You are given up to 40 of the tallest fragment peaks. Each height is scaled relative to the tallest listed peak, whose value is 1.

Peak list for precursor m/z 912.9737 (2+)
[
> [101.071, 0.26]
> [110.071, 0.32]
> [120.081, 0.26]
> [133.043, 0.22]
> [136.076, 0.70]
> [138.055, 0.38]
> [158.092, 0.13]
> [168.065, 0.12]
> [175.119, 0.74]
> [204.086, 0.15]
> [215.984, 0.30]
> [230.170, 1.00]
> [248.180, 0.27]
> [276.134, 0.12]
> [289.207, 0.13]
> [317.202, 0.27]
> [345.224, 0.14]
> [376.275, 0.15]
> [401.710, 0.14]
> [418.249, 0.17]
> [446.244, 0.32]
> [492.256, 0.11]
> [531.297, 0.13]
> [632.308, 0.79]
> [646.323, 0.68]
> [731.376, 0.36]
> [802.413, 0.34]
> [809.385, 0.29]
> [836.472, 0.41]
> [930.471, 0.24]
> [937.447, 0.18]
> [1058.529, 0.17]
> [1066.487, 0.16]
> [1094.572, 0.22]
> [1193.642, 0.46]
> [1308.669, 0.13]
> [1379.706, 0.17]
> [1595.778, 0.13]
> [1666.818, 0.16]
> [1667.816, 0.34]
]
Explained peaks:
* 175.12 = y1 +R
* 345.22 = y3 +AV
* 1094.57 = y9
* 1193.64 = y10 +V
* 1308.67 = y11 +D
* 1379.71 = y12 +A
* 317.20 = b1 +[TMT6plex]-S
* 446.24 = b2 +E
* 632.31 = b4 +AD
* 731.38 = b5 +V
* 802.41 = b6 +A
* 930.47 = b7 +Q
* 1058.53 = b8 +Q
* 158.09 = y1-NH3
* 646.32 = y11-NH3 2+
* 289.21 = a1
* 418.25 = a2
* 276.13 = internal QF
* 101.07 = immonium Q
* 120.08 = immonium F
* 230.17 = cleaved tag
Candidate sequences:
1) [TMT6plex]-SEADVAQQFQFAVR	secure
Mods: a TMT 6/10/11-plex tag on the N-terminus | Error: -2.2 ppm | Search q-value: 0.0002 | From protein: Gamma-tubulin complex component 3 (Tubgcp3, P58854) | Protein positions: 24-37 | Order taken from the database: F9-F11, A12-V13

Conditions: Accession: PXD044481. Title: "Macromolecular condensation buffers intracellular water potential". Species: Mus musculus. The protease used was trypsin. Tandem mass spectra were obtained on Q Exactive by means of HCD fragmentation.